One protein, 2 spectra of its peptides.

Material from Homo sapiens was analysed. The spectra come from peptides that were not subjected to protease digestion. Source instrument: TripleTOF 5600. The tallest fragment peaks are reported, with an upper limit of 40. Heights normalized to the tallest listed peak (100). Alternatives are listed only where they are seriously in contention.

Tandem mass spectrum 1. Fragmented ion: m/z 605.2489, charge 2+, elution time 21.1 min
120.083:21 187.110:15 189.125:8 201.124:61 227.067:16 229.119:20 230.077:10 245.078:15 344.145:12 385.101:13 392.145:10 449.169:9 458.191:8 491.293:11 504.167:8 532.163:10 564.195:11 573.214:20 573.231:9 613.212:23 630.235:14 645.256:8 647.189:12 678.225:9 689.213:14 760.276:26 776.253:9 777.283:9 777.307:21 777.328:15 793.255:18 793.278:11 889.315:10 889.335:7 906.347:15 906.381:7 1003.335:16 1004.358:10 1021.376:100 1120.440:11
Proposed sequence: DIDNDGFEDVA (firm)
Marked peaks: 1021.376: b9, 201.124: a2, 760.276: b7-17, 613.212: b6-17, 777.307: b7, 120.083: imm. F, 573.214: b5, 229.119: b2, 227.067: int ED-18, 245.078: int ED, 906.347: b8, 630.235: b6, 344.145: b3, 1120.440: b10, 392.145: int FED, 889.315: b8-17, 230.077: int DN, 1004.358: b9-17, 449.169: int DGFE, 458.191: b4, 189.125: y2

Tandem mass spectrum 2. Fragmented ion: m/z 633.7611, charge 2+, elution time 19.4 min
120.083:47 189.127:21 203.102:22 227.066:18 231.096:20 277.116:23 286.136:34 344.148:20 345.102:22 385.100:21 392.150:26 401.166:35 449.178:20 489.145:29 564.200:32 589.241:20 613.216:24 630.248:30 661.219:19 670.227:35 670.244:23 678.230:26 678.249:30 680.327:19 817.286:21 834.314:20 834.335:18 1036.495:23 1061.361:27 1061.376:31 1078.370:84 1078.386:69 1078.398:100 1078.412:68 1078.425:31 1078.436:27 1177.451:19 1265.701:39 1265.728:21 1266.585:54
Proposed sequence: GDIDNDGFEDVA (firm)
Marked peaks: 1078.398: b10, 120.083: imm. F, 401.166: b4, 670.227: b7-17, 286.136: b3, 1061.376: b10-17, 630.248: b6, 613.216: b6-17, 345.102: int DND, 817.286: b8-17, 189.127: y2, 344.148: int DID, 1177.451: b11, 834.335: b8

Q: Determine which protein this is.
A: Integrin alpha-4 (ITGA4, P13612).

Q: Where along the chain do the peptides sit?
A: GDIDNDGFEDVA (376-387), DIDNDGFEDVA (377-387).

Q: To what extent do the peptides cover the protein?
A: covered=12; length=1032 residues; coverage=1%